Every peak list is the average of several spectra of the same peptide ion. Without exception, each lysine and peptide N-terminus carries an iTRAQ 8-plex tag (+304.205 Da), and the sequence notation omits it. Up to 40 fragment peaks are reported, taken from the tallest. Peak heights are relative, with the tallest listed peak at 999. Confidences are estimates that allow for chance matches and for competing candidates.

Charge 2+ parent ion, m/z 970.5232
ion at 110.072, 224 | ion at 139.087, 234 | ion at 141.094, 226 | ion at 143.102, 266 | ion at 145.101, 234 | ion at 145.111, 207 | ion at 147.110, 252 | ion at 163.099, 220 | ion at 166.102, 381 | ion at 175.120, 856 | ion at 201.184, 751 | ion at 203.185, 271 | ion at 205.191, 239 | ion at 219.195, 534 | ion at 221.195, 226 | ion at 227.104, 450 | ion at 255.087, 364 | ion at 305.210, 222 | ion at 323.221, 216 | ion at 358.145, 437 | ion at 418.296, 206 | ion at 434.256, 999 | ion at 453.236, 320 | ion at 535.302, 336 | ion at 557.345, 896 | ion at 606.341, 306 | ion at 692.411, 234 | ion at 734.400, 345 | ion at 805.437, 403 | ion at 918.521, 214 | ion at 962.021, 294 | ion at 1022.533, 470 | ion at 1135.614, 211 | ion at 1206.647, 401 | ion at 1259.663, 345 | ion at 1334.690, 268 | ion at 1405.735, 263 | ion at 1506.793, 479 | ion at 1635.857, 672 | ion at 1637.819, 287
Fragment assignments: {"175.12": "y1+", "692.41": "y6+", "1022.53": "y9+", "1135.61": "y10+", "1206.65": "y11+", "1405.74": "y13+", "1506.79": "y14+", "434.26": "b1+", "535.30": "b2+", "606.34": "b3+", "734.40": "b4+", "805.44": "b5+", "918.52": "b6+", "962.02": "precursor-NH3++", "305.21": "whole tag"}
Candidate sequences:
- ETAQAISNELGFTVR, almost certain, 99%
Chemical formula: C77[13C]7H138N23[15N]O28
Calculated monoisotopic mass: 1939.0318 Da
Share of listed intensity explained: 41%
From protein: DNA-binding transcriptional repressor YiaJ (yiaJ, P37671)
Location: 261-275
Taxon: Escherichia coli

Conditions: The sample was sourced from Escherichia coli. The data were collected using HCD fragmentation.